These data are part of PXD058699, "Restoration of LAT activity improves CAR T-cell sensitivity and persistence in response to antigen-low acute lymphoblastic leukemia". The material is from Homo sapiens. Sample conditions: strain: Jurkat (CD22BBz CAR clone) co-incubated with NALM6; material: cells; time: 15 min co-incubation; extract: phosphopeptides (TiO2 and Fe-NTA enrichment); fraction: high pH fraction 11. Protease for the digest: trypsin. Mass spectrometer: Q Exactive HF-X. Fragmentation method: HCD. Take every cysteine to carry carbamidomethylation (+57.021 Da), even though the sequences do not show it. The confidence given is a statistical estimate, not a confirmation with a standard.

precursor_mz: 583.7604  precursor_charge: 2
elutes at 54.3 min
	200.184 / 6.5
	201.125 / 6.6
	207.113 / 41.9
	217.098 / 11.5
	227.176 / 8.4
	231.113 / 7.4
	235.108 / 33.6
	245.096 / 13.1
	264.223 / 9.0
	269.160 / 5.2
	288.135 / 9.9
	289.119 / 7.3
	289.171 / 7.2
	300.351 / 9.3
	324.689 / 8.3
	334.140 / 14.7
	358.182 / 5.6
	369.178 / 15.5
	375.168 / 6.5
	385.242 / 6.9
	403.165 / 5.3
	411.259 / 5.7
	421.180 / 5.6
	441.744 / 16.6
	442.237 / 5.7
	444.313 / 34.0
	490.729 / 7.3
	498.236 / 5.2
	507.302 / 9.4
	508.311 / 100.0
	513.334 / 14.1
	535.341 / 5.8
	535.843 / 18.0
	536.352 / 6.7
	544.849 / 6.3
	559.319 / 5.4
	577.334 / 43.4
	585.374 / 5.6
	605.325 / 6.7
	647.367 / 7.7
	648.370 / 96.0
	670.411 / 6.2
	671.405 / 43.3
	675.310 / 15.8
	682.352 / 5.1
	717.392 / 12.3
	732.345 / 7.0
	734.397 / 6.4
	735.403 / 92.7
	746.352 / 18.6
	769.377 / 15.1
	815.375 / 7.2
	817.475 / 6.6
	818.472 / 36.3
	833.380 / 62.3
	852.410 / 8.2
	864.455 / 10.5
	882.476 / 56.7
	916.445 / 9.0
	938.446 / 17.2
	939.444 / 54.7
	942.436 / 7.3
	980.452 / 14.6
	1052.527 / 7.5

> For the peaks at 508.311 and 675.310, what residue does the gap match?
Gap of 166.999 observed, consistent with residue mass 166.998 for serine (S) with phosphorylation.

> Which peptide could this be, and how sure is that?
GEFSAS(ph)PM(ox)LK(+4)
Confidence: 99%

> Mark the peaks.
207.113: internal FS-28; 217.098: internal FS-18; 235.108: internal FS; 245.096: internal PM(ox); 264.223: y2; 289.171: y5-98^2; 324.689: y6-98^2; 334.140: b3; 358.182: internal PM(ox)L; 403.165: b4-18; 411.259: y3; 441.744: y8-98^2; 444.313: y4-64; 490.729: y8^2; 508.311: y4; 577.334: y5-98; 648.370: y6-98; 675.310: y5; 682.352: y6-64; 735.403: y7-98; 746.352: y6; 769.377: y7-64; 815.375: y7-18; 833.380: y7; 882.476: y8-98; 916.445: y8-64; 980.452: y8

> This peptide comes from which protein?
Serine/arginine repetitive matrix protein 2 (SRRM2, Q9UQ35), residues 1119 to 1128.

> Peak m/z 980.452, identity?
m/z 980.452: y8, the last 8 residues (FSASPMLK), charge 1+.